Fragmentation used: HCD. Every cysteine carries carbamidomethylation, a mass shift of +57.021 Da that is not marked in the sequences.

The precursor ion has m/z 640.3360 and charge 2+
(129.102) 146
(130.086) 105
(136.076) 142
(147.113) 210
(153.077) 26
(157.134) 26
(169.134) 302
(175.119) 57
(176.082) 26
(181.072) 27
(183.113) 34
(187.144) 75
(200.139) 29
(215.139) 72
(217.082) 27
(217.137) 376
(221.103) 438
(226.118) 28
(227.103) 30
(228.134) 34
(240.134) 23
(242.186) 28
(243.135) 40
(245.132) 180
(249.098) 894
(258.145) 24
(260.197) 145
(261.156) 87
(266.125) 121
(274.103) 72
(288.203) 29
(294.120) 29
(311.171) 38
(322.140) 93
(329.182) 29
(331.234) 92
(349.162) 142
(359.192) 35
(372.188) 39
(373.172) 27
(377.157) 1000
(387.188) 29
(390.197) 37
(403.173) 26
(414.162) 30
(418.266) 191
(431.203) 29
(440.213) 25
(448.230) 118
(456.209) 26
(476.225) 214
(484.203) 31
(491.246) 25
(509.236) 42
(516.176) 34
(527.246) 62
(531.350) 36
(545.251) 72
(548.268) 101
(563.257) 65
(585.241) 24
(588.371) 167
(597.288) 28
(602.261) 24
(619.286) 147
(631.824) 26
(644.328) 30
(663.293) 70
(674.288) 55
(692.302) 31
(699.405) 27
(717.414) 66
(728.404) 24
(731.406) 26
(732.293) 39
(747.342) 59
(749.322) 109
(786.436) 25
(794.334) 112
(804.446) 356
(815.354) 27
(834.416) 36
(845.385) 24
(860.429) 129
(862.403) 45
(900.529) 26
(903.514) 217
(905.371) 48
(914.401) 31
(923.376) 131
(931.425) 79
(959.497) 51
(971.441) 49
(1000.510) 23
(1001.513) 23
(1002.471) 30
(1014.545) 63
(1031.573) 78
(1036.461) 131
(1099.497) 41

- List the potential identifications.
    [Gln->pyro-Glu]-QHQVSEGLSALK	99%

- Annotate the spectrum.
  147.113 [y1], 260.197 [y2], 331.234 [y3], 418.266 [y4], 531.350 [y5], 588.371 [y6], 717.414 [y7], 804.446 [y8], 903.514 [y9], 1031.573 [y10], 249.098 [b2], 377.157 [b3], 476.225 [b4], 563.257 [b5], 692.302 [b6], 749.322 [b7], 862.403 [b8], 129.102 [y1-H2O], 130.086 [y1-NH3], 242.186 [y2-H2O], 699.405 [y7-H2O], 786.436 [y8-H2O], 1014.545 [y10-NH3], 545.251 [b5-H2O], 674.288 [b6-H2O], 732.293 [b7-NH3], 845.385 [b8-NH3], 931.425 [b9-H2O], 1002.471 [b10-H2O], 221.103 [a2], 349.162 [a3], 448.230 [a4], 834.416 [a8], 631.824 [parent-NH3++], 200.139 [internal QV-CO], 217.082 [internal SE], 228.134 [internal QV], 240.134 [internal GLS-H2O], 258.145 [internal GLS], 266.125 [internal HQ], 274.103 [internal SEG], 329.182 [internal GLSA], 373.172 [internal VSEG], 387.188 [internal SEGL]

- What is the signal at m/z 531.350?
  m/z 531.350 represents y5, namely the last 5 residues (LSALK), charge 1+.

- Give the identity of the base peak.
  m/z: 377.157 | Ion: b3 | Description: the first 3 residues (QHQ), charge 1+